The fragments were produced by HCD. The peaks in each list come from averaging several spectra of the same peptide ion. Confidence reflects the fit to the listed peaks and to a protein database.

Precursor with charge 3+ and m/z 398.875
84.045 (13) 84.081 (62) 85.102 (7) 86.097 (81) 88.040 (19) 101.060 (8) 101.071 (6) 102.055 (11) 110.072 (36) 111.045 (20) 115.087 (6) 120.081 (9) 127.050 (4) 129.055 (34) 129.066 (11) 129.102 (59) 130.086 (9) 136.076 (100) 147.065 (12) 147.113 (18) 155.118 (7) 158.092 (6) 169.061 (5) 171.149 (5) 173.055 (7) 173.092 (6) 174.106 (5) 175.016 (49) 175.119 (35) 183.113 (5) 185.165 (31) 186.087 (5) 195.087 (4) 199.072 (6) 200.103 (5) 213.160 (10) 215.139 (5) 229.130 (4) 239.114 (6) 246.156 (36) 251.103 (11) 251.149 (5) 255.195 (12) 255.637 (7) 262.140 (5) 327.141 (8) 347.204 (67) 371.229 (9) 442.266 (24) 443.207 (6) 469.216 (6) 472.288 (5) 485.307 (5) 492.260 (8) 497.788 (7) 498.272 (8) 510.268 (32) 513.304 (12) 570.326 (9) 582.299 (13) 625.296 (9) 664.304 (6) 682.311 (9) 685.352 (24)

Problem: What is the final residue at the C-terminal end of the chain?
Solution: R, arginine.

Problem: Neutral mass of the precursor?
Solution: That works out to 1193.603 Da: (m/z − 1.00728) × 3.

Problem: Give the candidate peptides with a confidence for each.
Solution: {"KLEAAGDYTAR": "99%"}

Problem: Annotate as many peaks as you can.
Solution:
ion	m/z
y1	175.119
y2	246.156
y3	347.204
y3^2	174.106
y4	510.268
y4^2	255.637
y5	625.296
y6	682.311
b3	371.229
b4	442.266
b5	513.304
b6	570.326
b7	685.352
y1-NH3	158.092
y2-NH3	229.130
y4-H2O	492.260
y6-H2O	664.304
a5	485.307
internal AG-CO	101.071
internal AG	129.066
internal GD	173.055
internal TA	173.092
internal AAG	200.103
Imm-E-H2O	84.045
Imm-K-NH3	84.081
Imm-L/I	86.097
Imm-D	88.040
Imm-E	102.055
Imm-Y	136.076

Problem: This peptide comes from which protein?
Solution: L-rhamnose isomerase (rhaA, P32170), residues 362 to 372.

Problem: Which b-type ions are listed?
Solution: b3, b4, b5, b6 and b7.

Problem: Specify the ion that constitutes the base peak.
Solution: The ion observed at m/z 136.076 is Imm-Y. It represents the immonium ion of tyrosine.